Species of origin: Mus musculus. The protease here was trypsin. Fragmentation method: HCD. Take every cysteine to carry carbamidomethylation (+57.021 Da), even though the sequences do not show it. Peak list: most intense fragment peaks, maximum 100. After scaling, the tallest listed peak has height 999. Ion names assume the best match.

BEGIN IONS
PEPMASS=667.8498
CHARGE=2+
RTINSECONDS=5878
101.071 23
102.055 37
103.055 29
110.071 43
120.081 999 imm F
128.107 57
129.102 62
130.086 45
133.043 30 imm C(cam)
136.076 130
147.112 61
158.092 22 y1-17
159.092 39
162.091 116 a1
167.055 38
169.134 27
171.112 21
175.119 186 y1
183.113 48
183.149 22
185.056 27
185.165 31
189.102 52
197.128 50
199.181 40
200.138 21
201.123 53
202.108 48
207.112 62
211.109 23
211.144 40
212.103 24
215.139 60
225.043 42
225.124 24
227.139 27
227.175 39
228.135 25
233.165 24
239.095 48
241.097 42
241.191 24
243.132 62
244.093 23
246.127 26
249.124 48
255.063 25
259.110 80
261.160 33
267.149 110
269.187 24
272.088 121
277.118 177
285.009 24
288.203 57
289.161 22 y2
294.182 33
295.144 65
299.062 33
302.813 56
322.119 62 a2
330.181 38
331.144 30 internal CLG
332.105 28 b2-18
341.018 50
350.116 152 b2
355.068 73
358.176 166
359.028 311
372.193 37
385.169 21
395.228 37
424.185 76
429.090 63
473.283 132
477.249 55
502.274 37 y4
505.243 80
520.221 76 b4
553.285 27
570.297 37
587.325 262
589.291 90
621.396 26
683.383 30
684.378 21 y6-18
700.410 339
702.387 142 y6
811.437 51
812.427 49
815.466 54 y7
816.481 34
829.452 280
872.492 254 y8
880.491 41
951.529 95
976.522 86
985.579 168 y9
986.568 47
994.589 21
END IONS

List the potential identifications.
[+42.0106]-FCLGLLSNVNR (confidence 0.90)